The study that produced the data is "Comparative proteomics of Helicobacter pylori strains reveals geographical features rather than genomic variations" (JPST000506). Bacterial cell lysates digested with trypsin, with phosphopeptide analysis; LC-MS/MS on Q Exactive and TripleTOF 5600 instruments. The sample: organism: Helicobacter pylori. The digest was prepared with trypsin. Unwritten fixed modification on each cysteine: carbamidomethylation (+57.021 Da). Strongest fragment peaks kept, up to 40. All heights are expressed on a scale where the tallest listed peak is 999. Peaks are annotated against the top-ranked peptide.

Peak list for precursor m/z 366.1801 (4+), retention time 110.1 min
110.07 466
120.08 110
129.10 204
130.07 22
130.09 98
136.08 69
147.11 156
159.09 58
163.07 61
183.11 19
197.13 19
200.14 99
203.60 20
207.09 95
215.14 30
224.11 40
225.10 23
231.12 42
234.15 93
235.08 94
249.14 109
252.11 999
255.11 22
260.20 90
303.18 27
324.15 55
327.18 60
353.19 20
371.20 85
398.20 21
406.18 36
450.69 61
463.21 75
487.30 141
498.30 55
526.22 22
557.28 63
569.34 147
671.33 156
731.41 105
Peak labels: 110.07 -> Imm-H; 129.10 -> y1-18; 130.09 -> y1-17; 147.11 -> y1; 159.09 -> Imm-W; 203.60 -> b4^2; 207.09 -> int HS-18; 224.11 -> a2; 225.10 -> int HS; 234.15 -> y2; 235.08 -> b2-17; 252.11 -> b2; 324.15 -> int WH; 353.19 -> y3-18; 371.20 -> y3; 406.18 -> b4; 463.21 -> b5; 557.28 -> y4; 671.33 -> y5
What it could be:
* HNPGGTNINWHSK	0.99
PTMs: none
Calculated monoisotopic mass: 1460.6909 Da
Bond coverage: 8 of 12
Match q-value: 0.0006
Neutral mass: 1460.691 Da